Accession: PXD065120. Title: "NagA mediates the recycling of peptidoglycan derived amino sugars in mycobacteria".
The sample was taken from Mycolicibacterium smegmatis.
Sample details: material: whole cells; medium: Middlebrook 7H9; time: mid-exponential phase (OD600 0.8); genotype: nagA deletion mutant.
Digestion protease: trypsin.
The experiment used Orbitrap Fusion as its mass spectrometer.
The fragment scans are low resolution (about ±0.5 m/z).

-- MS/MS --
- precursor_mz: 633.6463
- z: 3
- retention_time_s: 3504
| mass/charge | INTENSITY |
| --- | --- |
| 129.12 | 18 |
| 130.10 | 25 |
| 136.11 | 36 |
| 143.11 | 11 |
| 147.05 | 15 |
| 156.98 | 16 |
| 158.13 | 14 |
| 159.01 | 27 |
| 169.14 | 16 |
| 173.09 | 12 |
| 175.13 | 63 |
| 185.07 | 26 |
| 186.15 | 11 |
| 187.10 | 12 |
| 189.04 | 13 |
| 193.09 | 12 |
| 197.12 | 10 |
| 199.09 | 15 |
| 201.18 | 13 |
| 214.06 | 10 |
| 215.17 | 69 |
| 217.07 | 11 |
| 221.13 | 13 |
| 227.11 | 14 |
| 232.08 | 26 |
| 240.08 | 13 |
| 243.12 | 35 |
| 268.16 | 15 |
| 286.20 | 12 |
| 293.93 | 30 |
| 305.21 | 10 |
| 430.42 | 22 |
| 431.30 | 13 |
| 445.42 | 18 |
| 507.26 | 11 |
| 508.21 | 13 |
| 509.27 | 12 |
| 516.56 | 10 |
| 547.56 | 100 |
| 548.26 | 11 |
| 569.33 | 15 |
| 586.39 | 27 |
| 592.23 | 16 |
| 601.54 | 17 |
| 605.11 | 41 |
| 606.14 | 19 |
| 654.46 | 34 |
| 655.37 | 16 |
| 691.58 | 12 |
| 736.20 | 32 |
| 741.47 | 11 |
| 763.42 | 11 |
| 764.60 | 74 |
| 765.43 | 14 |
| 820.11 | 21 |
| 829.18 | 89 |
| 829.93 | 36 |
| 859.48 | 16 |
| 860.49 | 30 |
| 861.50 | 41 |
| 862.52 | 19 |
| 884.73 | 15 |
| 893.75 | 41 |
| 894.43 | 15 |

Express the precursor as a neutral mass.
Mass (neutral) 1897.917 Da, computed as (m/z − 1.00728) × 3.

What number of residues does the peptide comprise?
The peptide is 17 residues long.

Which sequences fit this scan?
IEEGYVDSFTGDAALRR
Posterior probability: 99%

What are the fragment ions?
immonium Y	136.11
y1	175.13
a2	215.17
b2	243.12
y5 2+	293.93
y8 2+	430.42
y10 2+	547.56
y5-NH3	569.33
y5	586.39
b5	592.23
y11 2+	605.11
y12 2+	654.46
y13 2+	736.20
y14 2+	764.60
y15 2+	829.18
y8	859.48
y16 2+	893.75

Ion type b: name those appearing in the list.
b2 and b5.

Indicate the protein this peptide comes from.
CalR9 protein (MSMEI_5112, I7GDS5), residues 111 to 127; number of other genes with the same peptide: 1.

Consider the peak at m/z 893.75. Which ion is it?
The ion y16 2+ gives the peak at m/z 893.75; it corresponds to the last 16 residues (EEGYVDSFTGDAALRR), charge 2+.

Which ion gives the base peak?
What appears at m/z 547.56 is y10 2+, namely the last 10 residues (SFTGDAALRR), charge 2+.